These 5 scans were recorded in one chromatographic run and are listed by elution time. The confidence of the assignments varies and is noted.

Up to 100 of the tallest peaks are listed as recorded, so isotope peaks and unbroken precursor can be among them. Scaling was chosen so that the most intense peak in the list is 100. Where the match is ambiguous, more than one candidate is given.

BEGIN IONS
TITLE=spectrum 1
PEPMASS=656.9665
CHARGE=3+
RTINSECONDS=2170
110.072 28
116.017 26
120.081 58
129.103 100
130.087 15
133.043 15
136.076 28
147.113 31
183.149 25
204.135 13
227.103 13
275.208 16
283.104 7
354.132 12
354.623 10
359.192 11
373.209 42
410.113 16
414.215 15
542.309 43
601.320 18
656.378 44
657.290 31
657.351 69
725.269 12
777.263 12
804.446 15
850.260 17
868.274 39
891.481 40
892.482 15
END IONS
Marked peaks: 147.113 (y1), 275.208 (y2), 804.446 (y7), 891.481 (y8), 410.113 (b3), 354.623 (b6^2+), 868.274 (b7), 129.103 (y1-H2O), 130.087 (y1-NH3), 542.309 (y10-H2O^2+), 850.260 (b7-H2O), 116.017 (a1), 110.072 (H immonium), 133.043 (C(cam) immonium), 892.482 (y8 isotope)
Matches:
  C[Pyro-carbamidomethyl]EHPNSC[Carbamidomethyl]PLSAEESIKK [40%]

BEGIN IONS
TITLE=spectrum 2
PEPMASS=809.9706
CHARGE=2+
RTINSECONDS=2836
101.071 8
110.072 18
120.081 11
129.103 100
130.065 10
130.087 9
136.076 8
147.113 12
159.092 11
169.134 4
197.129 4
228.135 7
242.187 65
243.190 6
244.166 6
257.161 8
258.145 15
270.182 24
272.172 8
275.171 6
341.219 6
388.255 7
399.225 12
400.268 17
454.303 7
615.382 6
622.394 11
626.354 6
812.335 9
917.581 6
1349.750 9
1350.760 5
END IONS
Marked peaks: 147.113 (y1), 275.171 (y2), 388.255 (y3), 615.382 (y5), 1349.750 (y11), 270.182 (b2), 399.225 (b3), 626.354 (b5), 130.087 (y1-NH3), 257.161 (y2-H2O), 258.145 (y2-NH3), 129.103 (a1), 242.187 (a2), 228.135 (int. QV), 341.219 (int. INL), 454.303 (int. INLL), 101.071 (Q immonium), 110.072 (H immonium), 243.190 (a2 isotope), 1350.760 (y11 isotope)
Matches:
  [Carbamidomethyl]-VIEQVQHINLLQK [70%]

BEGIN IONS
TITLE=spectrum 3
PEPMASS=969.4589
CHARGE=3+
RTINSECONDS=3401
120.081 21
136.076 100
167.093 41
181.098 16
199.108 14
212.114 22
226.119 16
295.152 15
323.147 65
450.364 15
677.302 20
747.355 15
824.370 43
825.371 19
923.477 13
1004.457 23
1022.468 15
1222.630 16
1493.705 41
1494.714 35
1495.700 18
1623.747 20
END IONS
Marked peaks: 923.477 (y7), 1493.705 (y12), 747.355 (y12^2+), 323.147 (b2), 677.302 (b5), 824.370 (b6), 1022.468 (b8), 1004.457 (b8-H2O), 167.093 (a1), 295.152 (a2), 181.098 (int. PT-H2O), 199.108 (int. PT), 226.119 (int. QP), 120.081 (F immonium), 136.076 (Y immonium), 825.371 (b6 isotope), 1494.714 (y12 isotope)
Matches:
  [Carbamidomethyl]-HQPQEFPTYVEPTNEEIC[Carbamidomethyl]EAFRK [30%]
  H[Carbamidomethyl]QPQEFPTYVEPTNEEIC[Carbamidomethyl]EAFRK [10%]
The fragments leave the site open.

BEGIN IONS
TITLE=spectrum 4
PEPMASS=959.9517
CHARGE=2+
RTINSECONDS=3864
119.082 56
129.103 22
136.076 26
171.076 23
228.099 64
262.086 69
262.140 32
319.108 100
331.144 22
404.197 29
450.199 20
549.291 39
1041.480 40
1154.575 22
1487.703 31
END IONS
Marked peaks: 262.140 (y2), 549.291 (y5), 1041.480 (y9), 1154.575 (y10), 1487.703 (y13), 262.086 (b2), 319.108 (b3), 129.103 (y1-H2O), 331.144 (int. C[Carbamidomethyl]GI), 136.076 (Y immonium)
Matches:
  TC[Carbamidomethyl]GIADFLSNYQTSVDK [90%]
Elemental formula: C82H127N21O30S; Monoisotopic mass: 1917.8778 Da

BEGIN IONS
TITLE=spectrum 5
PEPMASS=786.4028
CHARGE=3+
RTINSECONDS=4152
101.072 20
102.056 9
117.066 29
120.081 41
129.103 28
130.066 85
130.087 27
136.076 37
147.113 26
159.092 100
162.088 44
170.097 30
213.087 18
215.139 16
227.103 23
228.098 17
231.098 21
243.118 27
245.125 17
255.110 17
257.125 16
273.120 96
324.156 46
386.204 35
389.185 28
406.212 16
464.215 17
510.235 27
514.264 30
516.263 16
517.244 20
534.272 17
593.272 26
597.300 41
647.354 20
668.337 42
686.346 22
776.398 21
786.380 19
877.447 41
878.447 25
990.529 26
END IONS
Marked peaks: 147.113 (y1), 406.212 (y3), 534.272 (y4), 647.354 (y5), 776.398 (y6), 877.447 (y7), 990.529 (y8), 273.120 (b2), 386.204 (b3), 514.264 (b4), 686.346 (b6), 129.103 (y1-H2O), 130.087 (y1-NH3), 389.185 (y3-NH3), 516.263 (y4-H2O), 517.244 (y4-NH3), 255.110 (b2-H2O), 597.300 (b5-H2O), 668.337 (b6-H2O), 117.066 (a1), 245.125 (a2), 213.087 (int. TE-H2O), 215.139 (int. LT), 227.103 (int. PE), 231.098 (int. TE), 257.125 (int. QQ), 324.156 (int. PPE), 510.235 (int. PPEW), 101.072 (Q immonium), 102.056 (E immonium), 159.092 (W immonium), 878.447 (y7 isotope)
Matches:
  [Carbamidomethyl]-SQLQTAPPEWTALTEIQQMK [75%]

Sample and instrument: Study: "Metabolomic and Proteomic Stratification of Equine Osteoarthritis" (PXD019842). The sample analysed here came from Equus caballus. Recorded for this sample: material: synovial fluid; extract: ProteoMiner depleted. Peptides were produced with trypsin as the protease. Run on Q Exactive.